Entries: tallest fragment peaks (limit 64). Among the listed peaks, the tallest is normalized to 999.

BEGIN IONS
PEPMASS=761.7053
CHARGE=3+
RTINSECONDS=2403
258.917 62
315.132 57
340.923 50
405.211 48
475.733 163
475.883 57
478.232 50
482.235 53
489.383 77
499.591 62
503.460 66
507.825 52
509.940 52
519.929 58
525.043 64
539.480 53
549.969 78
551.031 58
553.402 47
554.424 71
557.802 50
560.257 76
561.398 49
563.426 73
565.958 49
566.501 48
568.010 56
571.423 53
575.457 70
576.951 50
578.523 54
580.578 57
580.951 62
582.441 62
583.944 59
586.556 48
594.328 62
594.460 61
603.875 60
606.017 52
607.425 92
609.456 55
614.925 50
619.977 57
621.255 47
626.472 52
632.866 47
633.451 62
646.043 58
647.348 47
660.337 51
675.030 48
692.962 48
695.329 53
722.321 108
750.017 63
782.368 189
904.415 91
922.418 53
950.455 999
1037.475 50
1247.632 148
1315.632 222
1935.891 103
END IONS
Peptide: GEMLQYTVNPSIPASTFNADK [probable]
Mods: none
Precursor error: +2.3 ppm
Backbone bonds with an ion: 6 of 20
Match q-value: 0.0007
Measured neutral mass: 2282.094 Da
Order not shown by the fragments: G1-Y6, T7-V8, P10-I12, P13-A14, T16-K21
Fragment annotation:
405.211 internal-LQY
475.733 y9++
478.232 internal-YTVN
695.329 y6
722.321 b6
782.368 y7
904.415 b8-H2O
922.418 b8
950.455 y9
1247.632 y12
1315.632 b12-H2O

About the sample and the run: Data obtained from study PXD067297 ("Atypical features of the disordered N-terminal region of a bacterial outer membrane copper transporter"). The sample comes from Caulobacter vibrioides NA1000. Sample conditions: strain: NA1000; medium: PYE. Peptides were produced with trypsin as the protease. Data were collected on timsTOF Pro.